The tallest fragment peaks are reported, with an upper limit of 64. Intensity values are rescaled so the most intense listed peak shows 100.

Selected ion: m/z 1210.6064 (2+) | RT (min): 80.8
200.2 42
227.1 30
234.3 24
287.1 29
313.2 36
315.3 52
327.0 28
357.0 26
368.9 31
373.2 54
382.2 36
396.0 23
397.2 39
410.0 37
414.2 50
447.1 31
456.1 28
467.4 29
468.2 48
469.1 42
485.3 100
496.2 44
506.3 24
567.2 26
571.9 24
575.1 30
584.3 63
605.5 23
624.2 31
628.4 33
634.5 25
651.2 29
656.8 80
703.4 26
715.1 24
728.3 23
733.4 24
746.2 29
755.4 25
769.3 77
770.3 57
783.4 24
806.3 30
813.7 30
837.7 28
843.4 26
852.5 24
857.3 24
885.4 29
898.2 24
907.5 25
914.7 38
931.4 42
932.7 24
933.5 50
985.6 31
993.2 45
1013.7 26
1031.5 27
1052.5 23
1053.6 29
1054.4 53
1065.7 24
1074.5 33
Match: QADVAVFEAVSGPPPADLC(cam)HALR
Match probability: 99%
PTMs: carbamidomethylation on C19 | Molecular formula: C106H166N30O33S | Bonds covered: 10 of 22 | Observed mass: 2419.198 Da | Peptide ends: one end was not made by the enzyme | Residues whose order the peaks leave open: Q1-A2, F7-A9, V10-G12, P15-D17, L18-C19, H20-R23
Explained peaks: b2 200.2; a3 287.1; b3 315.3; b4-NH3 397.2; b4 414.2; b5-H2O 467.4; b5-NH3 468.2; b5 485.3; y4 496.2; b6-NH3 567.2; b6 584.3; y11++ 624.2; a7 703.4; y6 769.3; b8-NH3 843.4; b9 931.4; b10-NH3 1013.7; y9 1052.5; y20++ 1053.6

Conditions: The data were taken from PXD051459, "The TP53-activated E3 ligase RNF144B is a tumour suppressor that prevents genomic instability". The specimen is from Mus musculus. Recorded for this sample: material: oncogene-expressing (E1A, HRas G12V) mouse embryonic fibroblasts; genotype: control shRNA (Renilla); medium: DMEM with 10% FBS. Protease for the digest: trypsin. MS/MS on Orbitrap Eclipse, fragmentation by HCD. Fragment masses are of low resolution, good to about 0.5 m/z.